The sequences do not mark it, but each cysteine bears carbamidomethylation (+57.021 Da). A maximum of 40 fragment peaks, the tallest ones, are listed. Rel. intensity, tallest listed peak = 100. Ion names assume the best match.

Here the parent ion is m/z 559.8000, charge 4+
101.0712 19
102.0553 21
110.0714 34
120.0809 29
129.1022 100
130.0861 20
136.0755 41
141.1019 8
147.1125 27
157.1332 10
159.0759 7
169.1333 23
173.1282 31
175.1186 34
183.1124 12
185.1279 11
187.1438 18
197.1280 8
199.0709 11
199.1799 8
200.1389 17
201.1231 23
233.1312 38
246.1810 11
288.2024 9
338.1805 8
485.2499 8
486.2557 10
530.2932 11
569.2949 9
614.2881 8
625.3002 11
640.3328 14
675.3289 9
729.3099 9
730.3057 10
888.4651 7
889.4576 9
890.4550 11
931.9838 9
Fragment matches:
y1 147.1125
y2 246.1810
y16(2+) 888.4651
y17(2+) 931.9838
b12(2+) 625.3002
y1-H2O 129.1022
y1-NH3 130.0861
y4-NH3 486.2557
b2-CH4SO 197.1280
a2 233.1312
imm(Q) 101.0712
imm(E) 102.0553
imm(H) 110.0714
imm(F) 120.0809
Candidate: M[+15.9949]IISGTTAHFSSKDKLQEVK
Conf.: 90%
Modifications: oxidation on M1 | Calculated monoisotopic mass: 2235.1569 Da | Precursor error: +6.2 ppm | Explained intensity: 48% | Species: Homo sapiens | Precursor neutral mass: 2235.171 Da | Order not fixed by the main ion series: M1-I3, G5-S12, K13-E18

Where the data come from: The specimen is from Homo sapiens. The peptides come from proteins digested with trypsin. The spectra were recorded with HCD fragmentation.